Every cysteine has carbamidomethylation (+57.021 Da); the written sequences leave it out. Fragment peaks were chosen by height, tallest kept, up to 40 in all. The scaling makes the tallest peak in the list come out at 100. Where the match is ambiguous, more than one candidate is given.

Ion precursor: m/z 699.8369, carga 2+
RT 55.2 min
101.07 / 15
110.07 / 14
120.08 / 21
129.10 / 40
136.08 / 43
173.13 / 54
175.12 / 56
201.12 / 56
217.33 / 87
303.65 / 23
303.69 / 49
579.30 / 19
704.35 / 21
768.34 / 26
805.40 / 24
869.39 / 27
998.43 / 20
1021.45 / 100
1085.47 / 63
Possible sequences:
1. ISISETGNQM(+15.99)FR	99%
Bonds covered: 6 of 11
Taxon: Streptococcus mutans
Order taken from the database: I1-S2, G7-F11
Assignments: 101.07 (Q immonium) | 120.08 (F immonium) | 173.13 (a(2)) | 175.12 (y(1)) | 201.12 (b(2)) | 704.35 (y(6)-CH4SO) | 768.34 (y(6)) | 869.39 (y(7)) | 998.43 (y(8)) | 1085.47 (y(9))

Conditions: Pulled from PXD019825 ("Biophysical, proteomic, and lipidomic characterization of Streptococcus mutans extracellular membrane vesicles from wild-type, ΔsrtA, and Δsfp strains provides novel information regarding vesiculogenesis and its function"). The biological material was derived from Streptococcus mutans serotype C. Sample details: material: cytoplasmic membrane; medium: Terleckyj defined medium; genotype: wild type. Cleaved with trypsin. Instrument used: Q Exactive HF.